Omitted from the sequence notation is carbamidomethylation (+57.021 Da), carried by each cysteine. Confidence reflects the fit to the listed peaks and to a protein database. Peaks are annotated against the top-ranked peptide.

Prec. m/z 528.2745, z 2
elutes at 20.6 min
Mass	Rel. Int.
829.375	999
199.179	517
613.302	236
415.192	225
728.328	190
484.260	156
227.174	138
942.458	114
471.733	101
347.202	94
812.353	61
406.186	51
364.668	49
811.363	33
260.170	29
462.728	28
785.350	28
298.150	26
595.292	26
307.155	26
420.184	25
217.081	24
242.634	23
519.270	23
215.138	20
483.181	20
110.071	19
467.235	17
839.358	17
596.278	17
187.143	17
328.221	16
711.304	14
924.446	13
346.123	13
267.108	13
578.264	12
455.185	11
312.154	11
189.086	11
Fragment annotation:
* 110.071 = imm(H)
* 187.143 = int IT-CO
* 189.086 = int TD-CO
* 199.179 = a2
* 215.138 = int IT
* 217.081 = int TD
* 227.174 = b2
* 242.634 = y4++
* 260.170 = y2
* 267.108 = int EH
* 298.150 = y5-H2O++
* 307.155 = y5++
* 328.221 = b3
* 346.123 = int TDE
* 347.202 = y3
* 364.668 = y6++
* 406.186 = y7-H2O++
* 415.192 = y7++
* 462.728 = y8-H2O++
* 467.235 = y4-NH3
* 471.733 = y8++
* 483.181 = int TDEH
* 484.260 = y4
* 519.270 = parent-H2O++
* 595.292 = y5-H2O
* 596.278 = y5-NH3
* 613.302 = y5
* 711.304 = y6-NH3
* 728.328 = y6
* 811.363 = y7-H2O
* 812.353 = y7-NH3
* 829.375 = y7
* 924.446 = y8-H2O
* 942.458 = y8
Top hit: IITDEHSGR[+28.0313]
Confidence in the match: highly likely
PTMs: dimethylation on R9 | Chemical formula: C44H74N14O16 | Calculated monoisotopic mass: 1054.5407 Da | Backbone bonds with an ion: 7 of 8 | Source protein: C4-type zinc ribbon domain-containing protein (Fjoh_0234, A5FNF0) | Location: 229-237 | Taxon: Flavobacterium johnsoniae | Precursor neutral mass: 1054.534 Da

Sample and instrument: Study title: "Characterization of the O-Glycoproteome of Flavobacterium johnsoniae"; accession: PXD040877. Material from Flavobacterium johnsoniae UW101 was analysed. Sample conditions: strain: UW101; material: soluble fraction; extract: SDS-PAGE gel bands, trypsin digest. Protease for the digest: trypsin. Instrument for these spectra: Orbitrap Fusion Lumos.